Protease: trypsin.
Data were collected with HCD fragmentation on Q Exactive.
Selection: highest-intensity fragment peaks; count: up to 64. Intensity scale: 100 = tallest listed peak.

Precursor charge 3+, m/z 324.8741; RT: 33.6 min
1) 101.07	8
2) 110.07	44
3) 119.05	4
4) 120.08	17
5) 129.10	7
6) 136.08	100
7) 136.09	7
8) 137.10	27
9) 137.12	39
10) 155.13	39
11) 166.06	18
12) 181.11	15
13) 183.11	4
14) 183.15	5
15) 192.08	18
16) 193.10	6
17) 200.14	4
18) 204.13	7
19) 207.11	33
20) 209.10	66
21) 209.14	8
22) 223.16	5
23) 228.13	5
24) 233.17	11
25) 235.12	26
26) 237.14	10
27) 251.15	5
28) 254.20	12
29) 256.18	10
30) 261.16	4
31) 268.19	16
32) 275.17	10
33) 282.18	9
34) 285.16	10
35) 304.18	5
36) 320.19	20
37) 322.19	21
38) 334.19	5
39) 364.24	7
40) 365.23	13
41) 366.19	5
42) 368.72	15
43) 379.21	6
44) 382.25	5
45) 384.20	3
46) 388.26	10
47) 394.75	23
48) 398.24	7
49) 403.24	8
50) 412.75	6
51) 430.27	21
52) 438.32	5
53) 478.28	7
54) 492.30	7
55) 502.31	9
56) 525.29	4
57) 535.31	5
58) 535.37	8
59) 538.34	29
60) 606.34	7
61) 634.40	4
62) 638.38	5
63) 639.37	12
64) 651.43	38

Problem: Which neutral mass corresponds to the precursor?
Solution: In daltons, 971.600, from (m/z − 1.00728) × 3.

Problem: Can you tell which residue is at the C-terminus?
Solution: Lysine [K].

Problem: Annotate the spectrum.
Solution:
y1	155.13
y2	254.20
y3	382.25
y5	538.34
y6	651.43
y7 2+	394.75
y8 2+	430.27
b3	322.19
b5	492.30
y1-H2O	137.12
y3-H2O	364.24
y3-NH3	365.23
y5-NH3 2+	261.16
y6-NH3	634.40
b3-H2O	304.18
b4-H2O 2+	209.14
internal GVQ	285.16
internal AHLG	379.21
internal LGVQ	398.24
imm Q	101.07
imm H	110.07

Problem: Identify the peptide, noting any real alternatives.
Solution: LAHLGVQVK[+8.0142]
Reliability: firm, 99%
Also possible: none close

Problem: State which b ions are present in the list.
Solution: b3 and b5.

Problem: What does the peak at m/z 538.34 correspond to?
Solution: m/z 538.34 is labelled y5, which refers to the last 5 residues (GVQVK), charge 1+.